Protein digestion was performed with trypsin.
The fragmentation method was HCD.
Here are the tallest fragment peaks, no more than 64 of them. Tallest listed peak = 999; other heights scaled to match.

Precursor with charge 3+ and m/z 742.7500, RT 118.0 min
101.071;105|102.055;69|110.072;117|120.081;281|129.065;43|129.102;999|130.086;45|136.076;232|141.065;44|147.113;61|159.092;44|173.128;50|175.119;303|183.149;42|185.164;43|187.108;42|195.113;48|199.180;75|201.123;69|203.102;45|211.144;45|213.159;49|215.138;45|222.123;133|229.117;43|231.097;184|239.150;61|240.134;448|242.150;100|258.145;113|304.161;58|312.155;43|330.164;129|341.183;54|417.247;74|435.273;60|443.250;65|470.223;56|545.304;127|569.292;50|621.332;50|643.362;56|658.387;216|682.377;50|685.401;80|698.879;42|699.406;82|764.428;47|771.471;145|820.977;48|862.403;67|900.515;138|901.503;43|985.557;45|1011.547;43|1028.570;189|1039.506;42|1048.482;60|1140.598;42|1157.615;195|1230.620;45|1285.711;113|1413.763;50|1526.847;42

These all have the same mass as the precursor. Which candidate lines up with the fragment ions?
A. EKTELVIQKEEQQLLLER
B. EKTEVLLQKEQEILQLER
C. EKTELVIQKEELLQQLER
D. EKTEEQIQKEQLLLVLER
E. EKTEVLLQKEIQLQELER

Option: B; peptide: EKTEVLLQKEQEILQLER. Matched b and y ions by option: 11 for A, 14 for B, 11 for C, 4 for D and 10 for E.

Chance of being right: 0.99
Peaks accounted for: [(101.071, "imm(Q)"), (102.055, "a1"), (175.119, "y1"), (185.164, "internal-VL-CO"), (201.123, "internal-EV-CO"), (203.102, "internal-TE-CO"), (213.159, "internal-VL"), (229.117, "internal-EV"), (231.097, "internal-TE"), (240.134, "b2-H2O"), (242.150, "internal-LQ"), (258.145, "b2"), (304.161, "y2"), (312.155, "internal-TEV-H2O"), (330.164, "internal-TEV"), (341.183, "b3-H2O"), (417.247, "y3"), (443.250, "internal-TEVL"), (470.223, "b4-H2O"), (545.304, "y4"), (569.292, "b5-H2O"), (643.362, "y10++"), (658.387, "y5"), (682.377, "b6-H2O"), (698.879, "y11-NH3++"), (771.471, "y6"), (900.515, "y7"), (1011.547, "y8-NH3"), (1028.570, "y8"), (1140.598, "y9-NH3"), (1157.615, "y9"), (1285.711, "y10"), (1413.763, "y11"), (1526.847, "y12")]